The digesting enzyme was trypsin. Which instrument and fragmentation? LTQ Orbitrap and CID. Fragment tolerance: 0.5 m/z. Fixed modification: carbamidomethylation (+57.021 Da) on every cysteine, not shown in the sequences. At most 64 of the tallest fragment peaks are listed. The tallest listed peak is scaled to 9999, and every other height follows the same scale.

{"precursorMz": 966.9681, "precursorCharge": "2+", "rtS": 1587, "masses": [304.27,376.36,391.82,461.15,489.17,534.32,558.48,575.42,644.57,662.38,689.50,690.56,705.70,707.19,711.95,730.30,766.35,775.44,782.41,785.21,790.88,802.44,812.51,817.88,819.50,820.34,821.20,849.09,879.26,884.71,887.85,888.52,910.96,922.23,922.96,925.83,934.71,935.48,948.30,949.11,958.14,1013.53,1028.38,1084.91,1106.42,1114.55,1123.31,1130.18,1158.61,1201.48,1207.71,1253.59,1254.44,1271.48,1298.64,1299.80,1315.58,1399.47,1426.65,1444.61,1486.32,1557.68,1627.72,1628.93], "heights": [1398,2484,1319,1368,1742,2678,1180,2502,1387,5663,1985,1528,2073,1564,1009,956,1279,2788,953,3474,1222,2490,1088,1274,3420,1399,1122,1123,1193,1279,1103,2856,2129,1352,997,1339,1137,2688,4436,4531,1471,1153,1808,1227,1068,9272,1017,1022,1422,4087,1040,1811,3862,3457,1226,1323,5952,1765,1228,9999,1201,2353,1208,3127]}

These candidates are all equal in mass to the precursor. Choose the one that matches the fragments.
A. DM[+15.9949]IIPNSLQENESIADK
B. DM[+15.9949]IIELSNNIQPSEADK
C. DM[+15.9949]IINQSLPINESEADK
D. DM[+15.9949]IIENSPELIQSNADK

D. Matched b and y fragment ions: 7 for A, 7 for B, 7 for C and 16 for D.

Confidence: 99%
Matched peaks: y5 534.32; y6 662.38; y7 775.44; y8 888.52; y10 1114.55; y11 1201.48; y12 1315.58; y13 1444.61; y14 1557.68; b3 376.36; b4 489.17; b7 819.50; b10 1158.61; b11 1271.48; y12-NH3 1298.64; y13-H2O 1426.65; b7-NH3 802.44; b9-NH3 1028.38; b11-H2O 1253.59; a4 461.15; parent-H2O²⁺ 958.14; b7+i 820.34